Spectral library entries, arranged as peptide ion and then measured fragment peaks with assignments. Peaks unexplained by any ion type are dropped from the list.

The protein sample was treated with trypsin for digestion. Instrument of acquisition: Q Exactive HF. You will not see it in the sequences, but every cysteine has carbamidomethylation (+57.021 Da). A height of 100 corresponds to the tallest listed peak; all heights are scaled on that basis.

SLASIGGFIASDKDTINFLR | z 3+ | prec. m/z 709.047
158.0922,8.7 y1-NH3
173.1283,100.0 a2
175.1190,20.9 y1
201.1234,56.6 b2
228.1345,10.1 internal-IGG
244.1656,27.4 a3
262.1181,14.1 internal-GGF
272.1604,10.2 b3
341.1802,10.3 b4-H2O
640.3342,7.6 y11²⁺
763.4449,15.3 y6
827.4329,20.0 y15²⁺
878.4727,13.2 y7
1006.5723,11.7 y8
1121.5922,8.9 y9
1208.6238,21.4 y10
1279.6652,33.7 y11
1392.7465,8.7 y12
Probability correct: 99%

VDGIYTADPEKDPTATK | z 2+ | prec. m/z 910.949
129.1022,24.8 y1-H2O
130.0859,5.4 y1-NH3
136.0755,23.3 immonium Y
147.1125,18.3 y1
187.1068,4.6 a2
215.1016,18.4 b2
248.1611,20.2 y2
258.1432,12.0 internal-EK
265.1172,11.5 internal-YT
272.1237,76.6 b3
286.1384,24.5 internal-DGI
288.1176,5.4 internal-TAD
319.1953,12.5 y3
355.1962,10.4 internal-PEK
357.2134,39.6 a4
371.1889,4.3 internal-PTAT
385.2074,10.3 b4
451.1801,13.5 internal-YTAD
470.2221,22.3 internal-DPEK
493.7566,3.5 y9²⁺
499.2837,13.5 y5-H2O
517.2977,100.0 y5
632.3221,17.3 y6
718.8445,10.5 y13²⁺
760.4146,15.3 y7
803.8876,3.6 y15²⁺
835.3794,4.7 b8
968.4965,5.4 y9-H2O
986.5142,91.5 y9
1101.5411,17.6 y10
1172.5707,13.3 y11
1273.6123,18.0 y12
1304.5864,13.1 b12
1436.6843,15.5 y13
Probability correct: 99%

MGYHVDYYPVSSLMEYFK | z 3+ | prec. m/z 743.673
169.1331,82.4 internal-PV-CO
173.1282,9.2 internal-SL-CO
197.1282,27.3 internal-PV
201.1229,8.9 internal-SL
237.1347,7.8 internal-HV
245.1320,8.3 internal-LM
261.0901,29.1 internal-ME
266.1494,11.6 internal-PVS-H2O
270.1445,14.5 internal-SSL-H2O
284.1596,17.3 internal-PVS
288.1555,13.8 internal-SSL
293.1117,6.8 internal-EY
294.1806,36.1 y2
352.1622,13.6 internal-HVD
358.1517,12.0 internal-GYH
374.1741,9.9 internal-LME
424.1509,19.5 internal-MEY
457.2441,46.3 y3
461.1974,24.6 a4
489.1899,28.9 b4
515.2223,12.7 internal-YHVD
560.2678,14.1 a5
568.2806,10.1 y4-H2O
586.2870,30.0 y4
588.2571,22.6 b5
685.2748,11.4 b6-H2O
703.2850,46.6 b6
717.3259,42.9 y5
830.4046,18.1 y6
838.3514,29.1 a7
848.3293,7.8 b7-H2O
866.3482,88.2 b7
917.4399,26.2 y7
1001.4141,33.1 a8
1004.4720,95.5 y8
1029.4109,100.0 b8
1103.5413,22.0 y9
1200.5929,22.9 y10
Probability correct: 99%

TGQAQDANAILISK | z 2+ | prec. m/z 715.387
101.0712,100.0 immonium Q
129.1023,49.8 y1-H2O
130.0865,18.9 y1-NH3
131.0815,12.2 a2
147.1128,44.8 y1
159.0766,49.8 b2
216.1340,15.5 y2-H2O
234.1445,81.2 y2
257.1242,15.0 internal-GQA
287.1345,78.7 b3
299.1696,11.5 internal-NAI
315.1298,13.8 internal-AQD
347.2287,35.7 y3
358.1721,32.3 b4
372.1505,20.4 internal-DANA
460.3128,55.0 y4
573.3963,15.1 y5
758.4827,13.8 y7
829.5146,18.1 y8
944.5396,31.8 y9
1055.5734,12.0 y10-NH3
1072.5969,18.4 y10
1143.6331,26.6 y11
Probability correct: 99%